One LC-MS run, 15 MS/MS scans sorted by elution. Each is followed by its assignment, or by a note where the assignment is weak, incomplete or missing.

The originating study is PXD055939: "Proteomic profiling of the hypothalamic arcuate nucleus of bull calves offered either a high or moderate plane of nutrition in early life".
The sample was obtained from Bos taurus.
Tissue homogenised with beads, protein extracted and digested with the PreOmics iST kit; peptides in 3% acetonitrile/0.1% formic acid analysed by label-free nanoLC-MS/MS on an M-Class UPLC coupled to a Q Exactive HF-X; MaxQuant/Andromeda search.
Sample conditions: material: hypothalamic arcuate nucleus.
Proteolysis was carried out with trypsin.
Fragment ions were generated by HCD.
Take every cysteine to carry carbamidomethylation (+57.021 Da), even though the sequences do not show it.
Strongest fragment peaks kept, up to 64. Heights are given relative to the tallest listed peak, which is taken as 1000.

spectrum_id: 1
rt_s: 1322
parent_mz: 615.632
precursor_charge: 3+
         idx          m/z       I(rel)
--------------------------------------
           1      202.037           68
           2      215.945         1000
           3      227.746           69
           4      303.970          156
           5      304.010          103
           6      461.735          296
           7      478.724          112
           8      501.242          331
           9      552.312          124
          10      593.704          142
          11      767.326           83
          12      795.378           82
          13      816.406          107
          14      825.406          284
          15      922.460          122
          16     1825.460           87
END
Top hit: unassigned
Neutral mass: 1843.874 Da

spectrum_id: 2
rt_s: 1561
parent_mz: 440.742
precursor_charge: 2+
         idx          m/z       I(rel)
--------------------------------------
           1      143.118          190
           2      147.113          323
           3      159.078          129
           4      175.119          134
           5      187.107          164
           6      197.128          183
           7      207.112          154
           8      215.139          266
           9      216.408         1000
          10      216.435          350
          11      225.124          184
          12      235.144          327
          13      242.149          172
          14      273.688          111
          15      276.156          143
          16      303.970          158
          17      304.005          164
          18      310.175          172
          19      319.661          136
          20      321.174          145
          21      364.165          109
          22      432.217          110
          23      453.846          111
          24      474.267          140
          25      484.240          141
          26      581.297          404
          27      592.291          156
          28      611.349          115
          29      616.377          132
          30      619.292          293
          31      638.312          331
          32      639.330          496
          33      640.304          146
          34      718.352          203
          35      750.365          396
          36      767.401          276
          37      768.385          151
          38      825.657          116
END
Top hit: IQETVYK, low
Neutral mass: 879.469 Da
Annotated peaks:
639.330 → y5
750.365 → y6-NH3
147.113 → y1
767.401 → y6
225.124 → b2-NH3
310.175 → y2
242.149 → b2

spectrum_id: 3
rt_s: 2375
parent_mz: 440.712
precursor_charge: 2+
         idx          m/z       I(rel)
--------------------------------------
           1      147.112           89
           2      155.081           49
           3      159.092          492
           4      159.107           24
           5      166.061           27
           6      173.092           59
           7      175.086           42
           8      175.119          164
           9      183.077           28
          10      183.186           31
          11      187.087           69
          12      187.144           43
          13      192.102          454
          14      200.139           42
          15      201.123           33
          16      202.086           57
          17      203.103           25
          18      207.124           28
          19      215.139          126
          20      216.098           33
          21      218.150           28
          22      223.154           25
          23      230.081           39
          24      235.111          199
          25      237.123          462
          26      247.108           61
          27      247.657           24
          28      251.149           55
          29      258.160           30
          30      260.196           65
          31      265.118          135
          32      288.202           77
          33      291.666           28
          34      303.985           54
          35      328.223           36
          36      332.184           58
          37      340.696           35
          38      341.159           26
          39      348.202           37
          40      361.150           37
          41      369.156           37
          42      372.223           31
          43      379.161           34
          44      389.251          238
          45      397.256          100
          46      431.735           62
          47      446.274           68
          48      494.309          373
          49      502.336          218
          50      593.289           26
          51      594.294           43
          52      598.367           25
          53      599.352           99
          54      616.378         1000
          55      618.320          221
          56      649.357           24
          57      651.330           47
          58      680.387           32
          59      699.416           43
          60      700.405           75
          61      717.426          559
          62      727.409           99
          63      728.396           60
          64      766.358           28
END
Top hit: no confident match
Neutral mass: 879.409 Da
Part of the spectrum fits: YTNLTLR (2+, m/z 440.75): y1 175.119, b2 265.118, y2 288.202, b3 379.161, y3 389.251, y4 502.336, b5 593.289, y5 616.378, y6 717.426

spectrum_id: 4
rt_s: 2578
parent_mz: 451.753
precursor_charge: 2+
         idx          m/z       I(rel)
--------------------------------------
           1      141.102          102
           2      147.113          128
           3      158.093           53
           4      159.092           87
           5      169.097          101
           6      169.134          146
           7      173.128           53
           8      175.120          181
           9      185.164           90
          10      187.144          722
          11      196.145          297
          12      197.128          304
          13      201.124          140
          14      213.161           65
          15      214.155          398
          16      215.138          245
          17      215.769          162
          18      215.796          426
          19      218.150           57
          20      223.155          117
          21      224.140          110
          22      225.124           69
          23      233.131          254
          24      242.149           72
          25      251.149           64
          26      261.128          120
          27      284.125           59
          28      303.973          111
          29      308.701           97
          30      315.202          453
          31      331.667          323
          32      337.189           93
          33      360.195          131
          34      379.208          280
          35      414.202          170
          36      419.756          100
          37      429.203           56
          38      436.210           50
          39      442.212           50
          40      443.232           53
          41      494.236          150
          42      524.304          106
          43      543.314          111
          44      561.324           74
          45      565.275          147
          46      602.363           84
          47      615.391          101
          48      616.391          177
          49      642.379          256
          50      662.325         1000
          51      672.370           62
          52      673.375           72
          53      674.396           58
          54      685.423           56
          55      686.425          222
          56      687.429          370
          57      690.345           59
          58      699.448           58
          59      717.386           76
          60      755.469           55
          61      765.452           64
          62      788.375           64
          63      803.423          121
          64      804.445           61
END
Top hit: M(ox)LVIDPAK, medium; or M(ox)LVLDPAK, very low; or M(ox)LVVEPAK, very low
Neutral mass: 901.491 Da
Annotated peaks under the best match:
315.202 → y3
197.128 → b2-CH4SO
642.379 → y6
233.131 → a2
201.124 → y2-NH3
360.195 → b3
147.113 → y1
261.128 → b2
543.314 → y5
524.304 → b5-CH4SO
419.756 → precursor-CH4SO 2+
218.150 → y2
755.469 → y7

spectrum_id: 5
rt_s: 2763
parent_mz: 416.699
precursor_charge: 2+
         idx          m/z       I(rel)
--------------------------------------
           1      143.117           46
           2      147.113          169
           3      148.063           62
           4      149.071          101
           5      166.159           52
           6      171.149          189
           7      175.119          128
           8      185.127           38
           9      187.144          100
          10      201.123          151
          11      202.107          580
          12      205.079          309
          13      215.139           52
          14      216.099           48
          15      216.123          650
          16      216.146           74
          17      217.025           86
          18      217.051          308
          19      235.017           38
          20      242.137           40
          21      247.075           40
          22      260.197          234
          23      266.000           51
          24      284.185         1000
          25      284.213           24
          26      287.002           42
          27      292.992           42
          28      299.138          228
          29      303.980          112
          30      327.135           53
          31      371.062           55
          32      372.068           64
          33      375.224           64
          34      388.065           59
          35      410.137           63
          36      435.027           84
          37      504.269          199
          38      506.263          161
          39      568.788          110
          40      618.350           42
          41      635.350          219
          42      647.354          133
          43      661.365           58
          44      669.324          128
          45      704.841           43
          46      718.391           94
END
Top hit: no reliable match
Neutral mass: 831.383 Da

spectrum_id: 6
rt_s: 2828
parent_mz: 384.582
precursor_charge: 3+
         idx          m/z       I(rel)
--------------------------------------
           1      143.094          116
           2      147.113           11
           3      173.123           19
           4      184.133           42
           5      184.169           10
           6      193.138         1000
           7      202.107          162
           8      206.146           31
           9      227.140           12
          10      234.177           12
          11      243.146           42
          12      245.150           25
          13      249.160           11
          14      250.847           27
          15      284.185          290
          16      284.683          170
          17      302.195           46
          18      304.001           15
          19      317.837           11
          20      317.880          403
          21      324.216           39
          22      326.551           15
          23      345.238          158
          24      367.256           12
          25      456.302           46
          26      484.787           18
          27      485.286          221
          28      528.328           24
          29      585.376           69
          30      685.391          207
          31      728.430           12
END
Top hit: no peptide assigned
Neutral mass: 1150.724 Da

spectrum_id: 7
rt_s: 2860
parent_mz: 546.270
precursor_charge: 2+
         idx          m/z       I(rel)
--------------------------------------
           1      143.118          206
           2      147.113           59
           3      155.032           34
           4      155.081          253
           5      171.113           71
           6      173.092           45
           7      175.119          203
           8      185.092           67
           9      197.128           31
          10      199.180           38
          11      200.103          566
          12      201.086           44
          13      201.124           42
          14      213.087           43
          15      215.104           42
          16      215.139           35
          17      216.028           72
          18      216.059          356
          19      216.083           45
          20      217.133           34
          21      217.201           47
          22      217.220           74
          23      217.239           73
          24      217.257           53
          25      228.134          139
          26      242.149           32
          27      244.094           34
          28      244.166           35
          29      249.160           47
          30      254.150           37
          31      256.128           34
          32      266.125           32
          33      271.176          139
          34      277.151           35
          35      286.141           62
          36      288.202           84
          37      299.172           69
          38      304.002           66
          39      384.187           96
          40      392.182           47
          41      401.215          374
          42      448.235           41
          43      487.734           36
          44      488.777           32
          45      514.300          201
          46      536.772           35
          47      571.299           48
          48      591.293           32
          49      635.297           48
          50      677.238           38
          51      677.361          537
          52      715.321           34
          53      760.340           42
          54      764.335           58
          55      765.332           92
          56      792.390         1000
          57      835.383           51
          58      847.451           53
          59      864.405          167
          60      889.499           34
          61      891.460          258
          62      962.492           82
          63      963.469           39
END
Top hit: VQVMDACLR, medium
Neutral mass: 1090.525 Da
Annotated peaks:
175.119 → y1
864.405 → y7
271.176 → y2-NH3
228.134 → b2
765.332 → y6
288.202 → y2
448.235 → y3
487.734 → y8-H2O 2+
Likely interfering peptide: GAAVDYLPER (2+, m/z 545.78): b3 200.103, b4 299.172, y3 401.215, y4 514.300, y5 677.361, y6 792.390, y7 891.460, y8 962.492

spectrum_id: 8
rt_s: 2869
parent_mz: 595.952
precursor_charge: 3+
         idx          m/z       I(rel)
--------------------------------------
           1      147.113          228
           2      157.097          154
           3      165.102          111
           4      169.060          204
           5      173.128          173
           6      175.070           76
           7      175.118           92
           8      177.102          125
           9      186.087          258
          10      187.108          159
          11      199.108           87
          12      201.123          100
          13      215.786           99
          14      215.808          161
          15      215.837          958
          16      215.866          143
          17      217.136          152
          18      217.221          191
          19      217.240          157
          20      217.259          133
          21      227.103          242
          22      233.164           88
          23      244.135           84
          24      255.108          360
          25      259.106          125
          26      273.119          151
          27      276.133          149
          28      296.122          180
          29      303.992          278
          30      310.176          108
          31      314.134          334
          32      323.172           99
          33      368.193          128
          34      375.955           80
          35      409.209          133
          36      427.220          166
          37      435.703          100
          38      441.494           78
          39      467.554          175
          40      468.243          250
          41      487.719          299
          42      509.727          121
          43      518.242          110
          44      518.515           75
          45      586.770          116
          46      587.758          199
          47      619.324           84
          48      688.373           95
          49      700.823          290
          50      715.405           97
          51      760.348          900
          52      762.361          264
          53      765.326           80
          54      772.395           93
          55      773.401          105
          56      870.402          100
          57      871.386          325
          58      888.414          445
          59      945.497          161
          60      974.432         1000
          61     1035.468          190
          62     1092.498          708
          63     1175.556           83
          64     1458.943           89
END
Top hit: GQSLPESIPDGEHYTR, fairly high
Mods: none
Neutral mass: 1784.834 Da
Order taken from the database: G1-Q2, P5-I8, P9-T15
Annotated peaks:
974.432 → y8
255.108 → b3-H2O
314.134 → internal PES
487.719 → y8 2+
700.823 → y12 2+
186.087 → b2
169.060 → b2-NH3
296.122 → internal PES-H2O
427.220 → internal SLPE
273.119 → b3
368.193 → b4-H2O
175.118 → y1

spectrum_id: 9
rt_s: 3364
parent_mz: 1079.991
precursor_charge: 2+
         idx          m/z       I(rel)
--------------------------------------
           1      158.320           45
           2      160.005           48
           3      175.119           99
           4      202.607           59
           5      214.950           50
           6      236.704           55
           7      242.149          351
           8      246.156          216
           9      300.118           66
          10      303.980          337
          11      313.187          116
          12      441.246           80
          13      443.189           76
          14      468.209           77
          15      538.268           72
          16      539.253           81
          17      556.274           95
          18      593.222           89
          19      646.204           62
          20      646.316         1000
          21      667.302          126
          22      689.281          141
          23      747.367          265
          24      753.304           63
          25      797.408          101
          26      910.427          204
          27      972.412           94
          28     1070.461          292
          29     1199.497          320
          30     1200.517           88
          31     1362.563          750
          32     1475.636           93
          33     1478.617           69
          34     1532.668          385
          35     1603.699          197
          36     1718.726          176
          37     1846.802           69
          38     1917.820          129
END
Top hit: LQAQDAGIYECYTPSTDAR, high
Mods: only the fixed ones
Neutral mass: 2157.967 Da
Order taken from the database: L1-Q2, P14-D17
Annotated peaks:
646.316 → y6
1362.563 → y11
1532.668 → y13
242.149 → b2
1199.497 → y10
1070.461 → y9
747.367 → y7
246.156 → y2
910.427 → y8
1603.699 → y14
1718.726 → y15
1917.820 → y17
667.302 → b7-NH3
313.187 → b3
797.408 → b8
175.119 → y1
556.274 → b5
1475.636 → y12
539.253 → b5-NH3
441.246 → b4
443.189 → internal QAQD
538.268 → b5-H2O
1846.802 → y16

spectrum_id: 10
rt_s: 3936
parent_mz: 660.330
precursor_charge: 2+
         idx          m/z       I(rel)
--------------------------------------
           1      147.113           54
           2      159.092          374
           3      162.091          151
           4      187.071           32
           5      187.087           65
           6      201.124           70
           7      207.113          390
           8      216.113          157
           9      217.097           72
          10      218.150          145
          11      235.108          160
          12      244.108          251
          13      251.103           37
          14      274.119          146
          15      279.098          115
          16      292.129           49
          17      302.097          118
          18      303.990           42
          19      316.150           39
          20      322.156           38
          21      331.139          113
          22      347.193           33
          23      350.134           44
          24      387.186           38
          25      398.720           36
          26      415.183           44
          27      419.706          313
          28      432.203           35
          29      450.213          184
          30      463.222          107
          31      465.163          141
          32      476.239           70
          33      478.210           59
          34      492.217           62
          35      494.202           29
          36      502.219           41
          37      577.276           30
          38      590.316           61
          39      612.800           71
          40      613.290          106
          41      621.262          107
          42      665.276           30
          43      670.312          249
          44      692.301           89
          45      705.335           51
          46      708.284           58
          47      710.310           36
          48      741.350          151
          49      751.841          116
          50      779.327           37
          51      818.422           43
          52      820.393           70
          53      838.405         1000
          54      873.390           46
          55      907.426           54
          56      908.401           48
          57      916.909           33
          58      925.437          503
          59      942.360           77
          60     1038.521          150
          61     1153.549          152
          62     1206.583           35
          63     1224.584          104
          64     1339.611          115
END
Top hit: SDLASRATNGEAK, very low
Neutral mass: 1318.645 Da
Annotated peaks:
450.213 → b9-NH3 2+
218.150 → y2
613.290 → b6-NH3
201.124 → y2-NH3
147.113 → y1
316.150 → b3
387.186 → b4
347.193 → y3
Likely interfering peptide: FSGWYDADLSPAGHEEAK (3+, m/z 660.63): b2 235.108, b3 292.129, b4 478.210, y6 670.312, y7 741.350, y8 838.405, y9 925.437, b8 942.360, y10 1038.521, y11 1153.549, y12 1224.584, y13 1339.611

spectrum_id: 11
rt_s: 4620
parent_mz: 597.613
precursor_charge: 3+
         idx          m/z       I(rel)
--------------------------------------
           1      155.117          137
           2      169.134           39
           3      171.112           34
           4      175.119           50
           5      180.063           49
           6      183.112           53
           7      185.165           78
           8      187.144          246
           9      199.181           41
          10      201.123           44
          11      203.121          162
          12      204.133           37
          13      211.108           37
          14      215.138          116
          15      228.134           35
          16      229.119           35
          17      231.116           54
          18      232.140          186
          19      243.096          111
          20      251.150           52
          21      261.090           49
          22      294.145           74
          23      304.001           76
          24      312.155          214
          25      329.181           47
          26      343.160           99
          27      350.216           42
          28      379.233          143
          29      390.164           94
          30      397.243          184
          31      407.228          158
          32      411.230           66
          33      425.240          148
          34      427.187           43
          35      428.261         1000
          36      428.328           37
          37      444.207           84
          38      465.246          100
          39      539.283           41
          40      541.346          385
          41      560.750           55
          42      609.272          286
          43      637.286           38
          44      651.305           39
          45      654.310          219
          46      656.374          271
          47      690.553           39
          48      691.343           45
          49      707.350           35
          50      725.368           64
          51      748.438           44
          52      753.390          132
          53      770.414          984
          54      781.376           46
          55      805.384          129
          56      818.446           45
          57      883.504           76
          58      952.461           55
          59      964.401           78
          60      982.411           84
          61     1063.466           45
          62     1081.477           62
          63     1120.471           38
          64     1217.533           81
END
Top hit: VMELTPPWEHYCTK, low
Neutral mass: 1789.817 Da
Annotated peaks:
609.272 → y9 2+
203.121 → a2
1217.533 → y9
560.750 → y8 2+
231.116 → b2
1120.471 → y8

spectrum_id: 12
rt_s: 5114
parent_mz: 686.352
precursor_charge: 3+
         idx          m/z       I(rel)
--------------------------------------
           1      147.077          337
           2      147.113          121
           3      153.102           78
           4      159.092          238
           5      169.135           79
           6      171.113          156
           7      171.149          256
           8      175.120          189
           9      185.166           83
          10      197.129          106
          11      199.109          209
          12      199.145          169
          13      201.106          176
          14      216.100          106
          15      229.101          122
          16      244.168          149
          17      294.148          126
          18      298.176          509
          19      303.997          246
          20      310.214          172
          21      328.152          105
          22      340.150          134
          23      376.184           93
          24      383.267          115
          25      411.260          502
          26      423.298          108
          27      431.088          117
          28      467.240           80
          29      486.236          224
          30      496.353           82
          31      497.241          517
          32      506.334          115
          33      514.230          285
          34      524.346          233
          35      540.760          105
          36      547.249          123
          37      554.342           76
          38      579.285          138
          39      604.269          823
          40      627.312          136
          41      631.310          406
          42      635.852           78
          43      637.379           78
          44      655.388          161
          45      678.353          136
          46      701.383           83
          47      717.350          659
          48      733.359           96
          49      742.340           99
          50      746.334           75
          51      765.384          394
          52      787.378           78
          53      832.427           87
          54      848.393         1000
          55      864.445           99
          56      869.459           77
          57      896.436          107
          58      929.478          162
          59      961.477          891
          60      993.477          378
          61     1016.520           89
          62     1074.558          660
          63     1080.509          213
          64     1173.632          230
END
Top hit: VVSQYSSLLSPMSVDAVM(ox)K, high
Mods: oxidation on M18
Neutral mass: 2056.034 Da
Order taken from the database: S3-L8, D15-V17
Annotated peaks:
497.241 → y9 2+
298.176 → internal LSP
411.260 → internal LLSP
765.384 → y7
993.477 → y9
171.149 → a2
1080.509 → y10
199.145 → b2
929.478 → y9-CH4SO
579.285 → y5
678.353 → y6
294.148 → y2
147.113 → y1
896.436 → y8
540.760 → y10 2+
864.445 → b8
733.359 → b7-H2O
376.184 → y3-NH3
832.427 → y8-CH4SO
701.383 → y7-CH4SO

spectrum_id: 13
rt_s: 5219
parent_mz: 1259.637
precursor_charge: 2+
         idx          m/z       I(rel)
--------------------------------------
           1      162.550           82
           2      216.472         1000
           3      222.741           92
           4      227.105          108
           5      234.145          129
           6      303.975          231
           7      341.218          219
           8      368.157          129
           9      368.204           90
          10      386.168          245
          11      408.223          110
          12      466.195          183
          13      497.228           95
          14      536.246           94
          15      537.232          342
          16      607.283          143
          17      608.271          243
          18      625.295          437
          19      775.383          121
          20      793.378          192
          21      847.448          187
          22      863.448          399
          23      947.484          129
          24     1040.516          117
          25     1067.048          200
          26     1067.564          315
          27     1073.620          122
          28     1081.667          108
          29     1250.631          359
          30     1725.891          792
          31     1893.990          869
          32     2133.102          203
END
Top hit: QQEPAAPAPPEDVDLLGLEGSAVSK, fairly high
Mods: none
Neutral mass: 2517.259 Da
Order taken from the database: Q1-E3, P4-A6, P7-A8, P9-D14, G17-V23, S24-K25
Annotated peaks:
1893.990 → y19
1725.891 → y17
625.295 → b6
863.448 → y17 2+
1250.631 → precursor-H2O 2+
537.232 → b5-NH3
386.168 → b3
608.271 → b6-NH3
2133.102 → y22
1067.048 → y22 2+
793.378 → b8
847.448 → y9
466.195 → b4-NH3
607.283 → b6-H2O
234.145 → y2
368.157 → b3-H2O
947.484 → y19 2+
1073.620 → y11
775.383 → b8-H2O
408.223 → internal PAAPA
536.246 → b5-H2O

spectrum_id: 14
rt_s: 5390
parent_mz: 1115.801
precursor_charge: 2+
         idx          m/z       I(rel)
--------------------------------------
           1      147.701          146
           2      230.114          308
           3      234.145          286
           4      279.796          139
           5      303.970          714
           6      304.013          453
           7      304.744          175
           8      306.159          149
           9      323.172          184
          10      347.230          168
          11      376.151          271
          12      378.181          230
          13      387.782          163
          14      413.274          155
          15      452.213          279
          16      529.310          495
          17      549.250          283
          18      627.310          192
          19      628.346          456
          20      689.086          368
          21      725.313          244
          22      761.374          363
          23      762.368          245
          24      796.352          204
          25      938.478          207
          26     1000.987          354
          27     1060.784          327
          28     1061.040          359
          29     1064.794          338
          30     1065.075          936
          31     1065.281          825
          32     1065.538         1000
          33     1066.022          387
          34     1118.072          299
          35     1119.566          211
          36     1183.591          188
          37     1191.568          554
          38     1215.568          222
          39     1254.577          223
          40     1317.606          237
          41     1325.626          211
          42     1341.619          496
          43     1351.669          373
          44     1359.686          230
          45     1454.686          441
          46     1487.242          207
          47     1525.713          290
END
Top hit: none found
Neutral mass: 2229.587 Da

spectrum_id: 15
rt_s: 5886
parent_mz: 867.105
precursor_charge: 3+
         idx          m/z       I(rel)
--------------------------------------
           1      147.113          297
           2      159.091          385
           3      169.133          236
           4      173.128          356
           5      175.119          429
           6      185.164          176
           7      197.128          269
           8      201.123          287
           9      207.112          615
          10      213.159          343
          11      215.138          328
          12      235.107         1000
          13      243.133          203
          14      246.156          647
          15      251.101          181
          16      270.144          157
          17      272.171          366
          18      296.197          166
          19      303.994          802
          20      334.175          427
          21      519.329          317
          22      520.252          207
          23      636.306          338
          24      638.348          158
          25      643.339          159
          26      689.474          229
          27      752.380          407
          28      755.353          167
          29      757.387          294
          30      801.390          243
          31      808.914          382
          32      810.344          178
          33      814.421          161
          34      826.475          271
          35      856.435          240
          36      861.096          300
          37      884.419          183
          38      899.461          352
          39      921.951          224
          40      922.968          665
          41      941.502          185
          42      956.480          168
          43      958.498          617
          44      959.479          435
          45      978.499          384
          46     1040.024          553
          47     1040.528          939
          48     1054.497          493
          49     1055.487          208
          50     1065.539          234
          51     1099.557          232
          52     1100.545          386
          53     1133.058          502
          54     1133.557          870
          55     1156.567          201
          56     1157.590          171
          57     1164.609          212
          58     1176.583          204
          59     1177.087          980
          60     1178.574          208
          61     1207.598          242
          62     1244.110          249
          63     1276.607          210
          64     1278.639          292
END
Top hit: ISSLDQLLEGESYVCGSIEPFKK, fairly high; or SFVWYALDYADESPKPEQLAIR picked at isotope +1, very low
More than one sequence is compatible with the scan.
Mods: only the fixed ones
Neutral mass: 2598.293 Da
Order taken from the database: I1-S2, L4-Q6, L8-Y13, C15-E19, P20-K22
Annotated peaks under the best match:
978.499 → y17 2+
173.128 → a2
519.329 → y4
861.096 → precursor-H2O 3+
147.113 → y1
201.123 → b2
1065.539 → y9
921.951 → y16 2+
1164.609 → y10
1156.567 → y20 2+
270.144 → b3-H2O